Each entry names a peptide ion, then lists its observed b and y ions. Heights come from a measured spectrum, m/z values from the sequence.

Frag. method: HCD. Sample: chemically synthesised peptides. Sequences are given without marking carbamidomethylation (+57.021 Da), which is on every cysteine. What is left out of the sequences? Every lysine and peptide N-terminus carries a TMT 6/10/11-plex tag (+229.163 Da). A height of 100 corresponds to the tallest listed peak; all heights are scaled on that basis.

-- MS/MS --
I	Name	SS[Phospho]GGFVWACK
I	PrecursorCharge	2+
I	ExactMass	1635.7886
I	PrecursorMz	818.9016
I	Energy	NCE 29
MZ,intensity,Annotation
317.202,43,b1
376.276,55,y1
484.201,32,b2
536.306,62,y2
541.222,4,b3
598.244,12,b4
607.344,71,y3
745.312,23,b5
793.423,100,y4
844.380,36,b6
892.491,32,y5
1030.460,7,b7
1039.560,8,y6
1096.581,10,y7
1101.497,7,b8
1153.603,57,y8
1261.527,4,b9
1320.601,3,y9

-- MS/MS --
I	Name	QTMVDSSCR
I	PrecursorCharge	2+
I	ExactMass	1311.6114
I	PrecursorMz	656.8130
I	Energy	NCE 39
MZ,intensity,Annotation
175.119,37,y1
255.110,2,y4++
335.150,4,y2
358.229,30,b1
422.182,5,y3
459.276,18,b2
509.214,100,y4
590.317,26,b3
624.241,7,y5
689.385,15,b4
723.309,7,y6
804.412,55,b5
854.349,10,y7
891.444,8,b6
955.397,19,y8
978.476,6,b7

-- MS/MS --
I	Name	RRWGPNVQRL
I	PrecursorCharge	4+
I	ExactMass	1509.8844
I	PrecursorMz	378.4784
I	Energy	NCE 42
MZ,intensity,Annotation
132.102,3,y1
181.462,2,b2+++
193.639,1,b1++
243.489,1,b3+++
258.169,100,y4++
262.496,9,b4+++
271.690,6,b2++
288.203,7,y2
294.847,6,b5+++
332.861,3,b6+++
363.716,2,y6++
364.730,4,b3++
386.271,3,b1
393.240,2,b4++
416.262,18,y3
441.767,5,b5++
498.788,8,b6++
515.330,7,y4
548.322,1,b7++
629.373,3,y5

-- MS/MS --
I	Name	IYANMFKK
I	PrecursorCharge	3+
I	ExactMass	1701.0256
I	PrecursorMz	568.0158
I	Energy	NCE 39
MZ,intensity,Annotation
343.254,100,b1
367.270,7,y2++
376.276,86,y1
440.805,11,y3++
506.318,67,b2
563.346,20,y5++
577.355,33,b3
598.865,35,y6++
663.886,16,b7++
680.397,87,y7++
691.398,61,b4
733.534,17,y2
822.438,37,b5
880.602,16,y3
969.507,24,b6
1011.643,9,y4
1125.685,13,y5
1196.723,12,y6
1326.764,3,b7
1359.786,7,y7